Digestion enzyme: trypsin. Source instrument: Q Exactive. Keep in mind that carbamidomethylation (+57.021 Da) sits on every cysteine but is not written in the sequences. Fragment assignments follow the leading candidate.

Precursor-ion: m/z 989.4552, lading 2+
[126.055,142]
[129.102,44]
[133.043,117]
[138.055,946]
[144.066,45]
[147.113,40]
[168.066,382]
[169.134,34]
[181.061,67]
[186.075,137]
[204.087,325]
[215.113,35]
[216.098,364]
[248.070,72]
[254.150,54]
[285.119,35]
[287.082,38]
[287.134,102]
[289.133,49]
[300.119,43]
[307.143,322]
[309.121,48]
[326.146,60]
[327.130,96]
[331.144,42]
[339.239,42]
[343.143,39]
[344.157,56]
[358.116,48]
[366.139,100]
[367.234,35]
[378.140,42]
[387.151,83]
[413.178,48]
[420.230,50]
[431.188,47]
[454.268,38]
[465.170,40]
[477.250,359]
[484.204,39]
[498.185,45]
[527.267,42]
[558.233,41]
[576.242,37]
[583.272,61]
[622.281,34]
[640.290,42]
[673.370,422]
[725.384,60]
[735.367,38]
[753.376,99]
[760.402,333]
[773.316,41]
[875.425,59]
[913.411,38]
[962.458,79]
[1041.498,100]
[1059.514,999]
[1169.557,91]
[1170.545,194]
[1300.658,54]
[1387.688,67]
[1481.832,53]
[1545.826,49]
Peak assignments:
147.113  y1 +K
307.143  y2 +C
420.230  y3 +L
477.250  y4 +G
673.370  y6 +PV
760.402  y7 +S
875.425  y8 +D
962.458  y9 +S
1059.514  y10 +P
1300.658  y12 +LQ
1387.688  y13 +S
216.098  b2 +SQ
287.134  b3 +A
344.157  b4 +G
431.188  b5 +S
129.102  y1-H2O
289.133  y2-H2O
1041.498  y10-H2O
1169.557  y11-H2O
1170.545  y11-NH3
326.146  b4-H2O
327.130  b4-NH3
413.178  b5-H2O
248.070  int(SC)
254.150  int(PVG)
300.119  int(PSD)
331.144  int(GLC)
367.234  int(PVGL)
387.151  int(PSDS)
484.204  int(PSDSP)
527.267  int(PVGLC)
583.272  int(PSDSPV)
133.043  immonium C(cam)
Candidates, best first:
1. SQAGSCSLQPSDSPVGLCK - 99%
Modified residues: only the fixed ones
Chemical formula: C79H132N24O31S2
Precursor mass error: +1.3 ppm
Share of listed intensity explained: 59%
Backbone bonds with an ion: 15 of 18
Measured neutral mass: 1976.896 Da
Residues the ladder does not order: S1-Q2, L8-Q9, P14-V15